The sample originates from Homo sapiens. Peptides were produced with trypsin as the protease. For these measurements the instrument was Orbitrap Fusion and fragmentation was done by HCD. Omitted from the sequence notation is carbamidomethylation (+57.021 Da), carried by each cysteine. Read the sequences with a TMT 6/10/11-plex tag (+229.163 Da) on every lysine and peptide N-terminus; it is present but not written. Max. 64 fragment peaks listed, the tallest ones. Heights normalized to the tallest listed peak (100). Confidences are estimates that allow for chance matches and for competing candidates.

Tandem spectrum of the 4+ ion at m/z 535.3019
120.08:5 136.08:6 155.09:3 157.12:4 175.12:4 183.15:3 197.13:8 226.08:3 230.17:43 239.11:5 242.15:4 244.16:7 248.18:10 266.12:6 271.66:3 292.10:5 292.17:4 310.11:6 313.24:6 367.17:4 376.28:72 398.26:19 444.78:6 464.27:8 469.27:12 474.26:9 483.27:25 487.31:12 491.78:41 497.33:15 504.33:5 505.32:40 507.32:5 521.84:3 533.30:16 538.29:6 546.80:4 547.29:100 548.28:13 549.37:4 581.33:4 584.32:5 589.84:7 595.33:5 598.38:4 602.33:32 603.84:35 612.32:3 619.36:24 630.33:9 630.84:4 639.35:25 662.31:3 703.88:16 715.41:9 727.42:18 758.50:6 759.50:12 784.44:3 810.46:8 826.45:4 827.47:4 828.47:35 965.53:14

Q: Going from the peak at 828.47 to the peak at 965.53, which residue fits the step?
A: The observed gap, 137.06, agrees with the residue mass of histidine (H), 137.06.

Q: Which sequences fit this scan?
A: PAVTETHQLAELNEK, very strong

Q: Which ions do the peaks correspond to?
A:
b8(2+): 547.29
y1: 376.28
tag ion: 230.17
y2: 505.32
b9(2+): 603.84
b6: 828.47
y3-NH3: 602.33
b10(2+): 639.35
b7(2+): 483.27
y3: 619.36
b2: 398.26
b5: 727.42
b11(2+): 703.88
b3: 497.33
b7: 965.53
y2-H2O: 487.31
y4-NH3: 715.41
b7-H2O(2+): 474.26
b6-H2O: 810.46
y2-H2O(2+): 244.16
HQ internal: 266.12
b8-H2O(2+): 538.29
b9-NH3(2+): 595.33
TH internal: 239.11
THQ internal: 367.17
QL internal: 242.15
b4: 598.38
b10-NH3(2+): 630.84

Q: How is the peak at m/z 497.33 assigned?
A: The ion b3 gives the peak at m/z 497.33; it corresponds to the first 3 residues (PAV), charge 1+.

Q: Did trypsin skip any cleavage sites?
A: No site was missed.

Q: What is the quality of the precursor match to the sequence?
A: The computed m/z is 535.3019; the error is therefore 0.0 ppm.

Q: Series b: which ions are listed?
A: b2, b3, b4, b5, b6, b7, b8, b9, b10 and b11.